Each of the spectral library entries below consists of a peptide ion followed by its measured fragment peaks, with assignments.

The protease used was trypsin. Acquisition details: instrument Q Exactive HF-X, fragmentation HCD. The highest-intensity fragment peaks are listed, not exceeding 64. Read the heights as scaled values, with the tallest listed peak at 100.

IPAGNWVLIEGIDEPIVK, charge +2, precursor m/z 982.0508
136.076,35
141.102,15 [internal PA-CO]
147.113,30 [y1]
150.388,16
165.102,12
169.098,21 [internal PA]
175.118,18
183.149,31 [a2]
211.144,35 [b2]
215.960,44
215.986,83
226.118,14 [internal PAG]
246.181,36 [y2]
254.601,13
258.109,17
258.795,12
296.741,12
299.177,12
304.988,19
330.509,14
334.137,16
340.158,25 [internal PAGN]
456.317,88 [y4]
498.240,18
509.215,22
526.238,26 [internal PAGNW]
559.261,16
585.356,42 [y5]
594.302,16
608.278,26
611.330,25 [a6]
612.345,13
622.301,16 [b6-NH3]
625.307,37 [internal PAGNWV]
639.318,21 [b6]
700.391,15 [y6]
721.362,32 [b7-NH3]
738.393,52 [b7]
784.895,14
834.422,14
851.459,35
870.491,34 [y8]
925.493,38 [y17++]
926.011,26
963.493,21
964.530,25
973.025,14 [precursor-H2O++]
973.506,15
999.524,66 [y9]
1112.612,51 [y10]
1150.606,21 [b11]
1163.610,21
1225.707,100 [y11]
1234.627,27
1306.641,19
1324.745,60
1379.679,15
1507.766,26 [b14]
1510.810,26
1590.757,23
1753.923,19
1944.031,14
Chance of being right: 0.99

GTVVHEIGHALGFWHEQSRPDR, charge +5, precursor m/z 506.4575
175.119,65 [y1]
187.144,14
199.180,15
201.123,29
235.143,50
237.134,21
240.134,35 [b3-H2O]
248.160,14
249.124,13
263.139,20
265.117,32
267.109,21
273.643,14
287.640,40
293.114,16
323.159,17
337.174,20
342.169,21 [y8+++]
379.700,21 [y6++]
387.199,16 [y3]
406.749,15
423.232,30
435.215,24 [y7-H2O++]
435.414,17
435.616,14
444.218,33 [y7++]
455.028,17 [y19^5]
472.561,14
502.855,15 [precursor-H2O^5]
503.055,13 [precursor-NH3^5]
504.241,19 [y8-NH3++]
509.919,19 [y12+++]
512.749,40 [y8++]
531.278,18
539.514,15
543.766,78
544.017,90
568.532,25
568.786,25
585.365,25
586.294,69
593.549,14
605.788,32 [y9++]
608.797,18
657.322,16
672.996,15
673.332,30
679.000,17 [y17+++]
679.334,35 [y17+++ isotope]
707.833,100 [y11++]
717.338,19
719.422,38
724.686,15 [y18+++]
725.020,25 [y18+++ isotope]
729.424,15
734.383,15
748.425,45
764.377,57 [y12++]
784.437,14
799.898,39 [y13++]
800.391,44
804.387,15
814.410,14
848.463,13
Chance of being right: 0.99